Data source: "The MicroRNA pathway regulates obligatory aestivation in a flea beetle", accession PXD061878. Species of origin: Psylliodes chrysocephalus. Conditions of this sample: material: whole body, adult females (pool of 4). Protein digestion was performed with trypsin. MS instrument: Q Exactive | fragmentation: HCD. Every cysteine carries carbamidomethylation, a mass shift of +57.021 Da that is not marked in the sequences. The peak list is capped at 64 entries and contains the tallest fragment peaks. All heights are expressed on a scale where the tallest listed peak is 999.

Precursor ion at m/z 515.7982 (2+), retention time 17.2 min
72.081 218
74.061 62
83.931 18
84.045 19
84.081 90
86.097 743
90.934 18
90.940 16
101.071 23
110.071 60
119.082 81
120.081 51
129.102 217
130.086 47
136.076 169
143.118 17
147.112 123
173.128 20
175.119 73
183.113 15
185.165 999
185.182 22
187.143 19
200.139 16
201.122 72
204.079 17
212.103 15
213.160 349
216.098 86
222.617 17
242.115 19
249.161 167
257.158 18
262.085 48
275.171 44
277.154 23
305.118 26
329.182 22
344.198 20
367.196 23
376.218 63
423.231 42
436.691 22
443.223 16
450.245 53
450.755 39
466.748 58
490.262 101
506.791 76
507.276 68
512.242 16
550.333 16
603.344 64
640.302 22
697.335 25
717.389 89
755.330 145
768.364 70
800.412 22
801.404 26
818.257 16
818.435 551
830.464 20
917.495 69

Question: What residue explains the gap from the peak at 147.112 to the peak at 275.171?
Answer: The peaks are 128.059 apart, matching glutamine (Q) with residue mass 128.059.

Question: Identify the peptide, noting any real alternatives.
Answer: IVTNINTQK
P(correct): 99%

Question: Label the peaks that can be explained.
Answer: 72.08 (immonium V); 74.06 (immonium T); 84.05 (immonium Q-17); 84.08 (immonium K-17); 86.10 (immonium L/I); 101.07 (immonium Q); 129.10 (y1-18); 130.09 (y1-17); 147.11 (y1); 173.13 (int(VT-28)); 183.11 (int(VT-18)); 185.17 (a2); 201.12 (int(VT)); 213.16 (b2); 216.10 (int(TN)); 257.16 (y2-18); 275.17 (y2); 329.18 (int(TNI)); 376.22 (y3); 443.22 (int(TNIN)); 450.25 (y8-18^2+); 490.26 (y4); 506.79 (precursor-18^2+); 603.34 (y5); 717.39 (y6); 801.40 (y7-17); 818.44 (y7); 917.50 (y8)

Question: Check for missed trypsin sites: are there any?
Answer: Zero missed sites.

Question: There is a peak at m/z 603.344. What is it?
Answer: Peak m/z 603.344 -> y5: the last 5 residues (INTQK), charge 1+.